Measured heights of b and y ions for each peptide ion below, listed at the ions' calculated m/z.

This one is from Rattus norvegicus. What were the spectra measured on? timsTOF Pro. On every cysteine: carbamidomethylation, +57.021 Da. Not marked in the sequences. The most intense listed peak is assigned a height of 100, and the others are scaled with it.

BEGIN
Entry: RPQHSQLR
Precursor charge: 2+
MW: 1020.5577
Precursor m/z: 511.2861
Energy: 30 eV
# m/e	relative abundance [%]	assignment
382.220	65	b3
416.262	11	y3
519.279	59	b4
606.311	42	b5
640.353	54	y5
734.369	51	b6
768.411	95	y6
847.453	49	b7
865.464	100	y7
END

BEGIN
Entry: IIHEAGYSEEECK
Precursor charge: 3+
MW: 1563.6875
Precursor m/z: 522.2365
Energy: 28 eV
# m/e	relative abundance [%]	assignment
307.143	32	y2
364.234	40	b3
436.186	37	y3
493.277	61	b4
564.314	36	b5
565.229	65	y4
621.336	67	b6
669.767	22	y11^2+
694.271	53	y5
781.303	100	y6
784.399	46	b7
871.431	29	b8
944.367	22	y7
1000.473	27	b9
END

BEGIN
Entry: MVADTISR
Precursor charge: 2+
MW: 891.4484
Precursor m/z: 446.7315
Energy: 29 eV
# m/e	relative abundance [%]	assignment
231.116	16	b2
262.151	9	y2
375.235	9	y3
417.180	5	b4
476.283	33	y4
591.310	20	y5
662.347	100	y6
761.415	60	y7
END

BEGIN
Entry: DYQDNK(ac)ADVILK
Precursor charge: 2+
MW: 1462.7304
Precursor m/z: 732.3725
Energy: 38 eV
# m/e	relative abundance [%]	assignment
260.197	100	y2
279.098	41	b2
373.281	75	y3
407.156	37	b3
472.349	68	y4
522.183	27	b4
587.376	91	y5
636.226	38	b5
658.413	70	y6
806.332	54	b6
828.519	80	y7
877.369	38	b7
942.562	43	y8
992.396	15	b8
1057.589	48	y9
1091.464	18	b9
1185.647	55	y10
1204.548	16	b10
END

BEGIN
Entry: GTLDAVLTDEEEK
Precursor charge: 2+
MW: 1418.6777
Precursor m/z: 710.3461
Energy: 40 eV
# m/e	relative abundance [%]	assignment
272.160	53	b3
387.187	41	b4
405.198	32	y3
458.225	51	b5
534.241	22	y4
557.293	41	b6
649.268	50	y5
750.315	18	y6
863.399	100	y7
962.468	19	y8
1033.505	43	y9
1148.532	38	y10
1261.616	5	y11
END